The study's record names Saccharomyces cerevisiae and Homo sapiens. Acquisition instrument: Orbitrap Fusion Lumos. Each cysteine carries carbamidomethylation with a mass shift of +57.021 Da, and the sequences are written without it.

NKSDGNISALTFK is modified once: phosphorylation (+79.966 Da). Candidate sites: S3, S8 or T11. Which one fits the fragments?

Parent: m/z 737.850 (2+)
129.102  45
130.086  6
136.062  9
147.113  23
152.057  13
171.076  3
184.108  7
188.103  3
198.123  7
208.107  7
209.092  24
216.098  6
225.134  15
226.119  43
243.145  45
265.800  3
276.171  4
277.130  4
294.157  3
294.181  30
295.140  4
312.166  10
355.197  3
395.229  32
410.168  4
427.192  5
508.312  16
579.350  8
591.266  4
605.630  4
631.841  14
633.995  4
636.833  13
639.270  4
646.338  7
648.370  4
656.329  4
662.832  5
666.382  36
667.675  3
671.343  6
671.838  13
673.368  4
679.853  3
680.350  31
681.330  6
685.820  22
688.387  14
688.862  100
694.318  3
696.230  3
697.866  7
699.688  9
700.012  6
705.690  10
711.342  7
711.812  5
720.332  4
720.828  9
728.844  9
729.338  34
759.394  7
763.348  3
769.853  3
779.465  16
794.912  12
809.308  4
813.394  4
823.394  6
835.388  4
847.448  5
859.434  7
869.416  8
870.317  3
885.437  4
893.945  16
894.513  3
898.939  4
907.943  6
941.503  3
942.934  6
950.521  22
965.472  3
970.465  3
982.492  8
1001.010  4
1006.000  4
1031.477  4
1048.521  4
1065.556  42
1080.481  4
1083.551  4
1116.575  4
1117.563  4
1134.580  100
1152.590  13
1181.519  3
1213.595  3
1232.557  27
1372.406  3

The modification is located at S3, i.e. NKS(+79.97)DGNISALTFK. Checked against y6 at 666.382, y9 at 950.521 and y10 at 1065.556: S3 fits, no fit for S8. A fit to y3 at 395.229, y6 at 666.382 and y10 at 1065.556 is obtained with S3 and not with T11.

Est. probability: 0.99
Labelled peaks:
129.102  y1-18
130.086  y1-17
147.113  y1
225.134  b2-18
226.119  b2-17
243.145  b2
276.171  y2-18
294.181  y2
312.166  b3-98
395.229  y3
427.192  b4-98
508.312  y4
579.350  y5
591.266  b11^2+
631.841  y12-98^2+
648.370  y6-18
666.382  y6
688.862  precursor-98^2+
696.230  b6
711.342  b7-98
728.844  precursor-18^2+
729.338  precursor-17^2+
779.465  y7
869.416  b9-98
950.521  y9
982.492  b10-98
1048.521  y10-17
1065.556  y10
1080.481  b10
1083.551  b11-98
1134.580  y11-98
1181.519  b11
1232.557  y11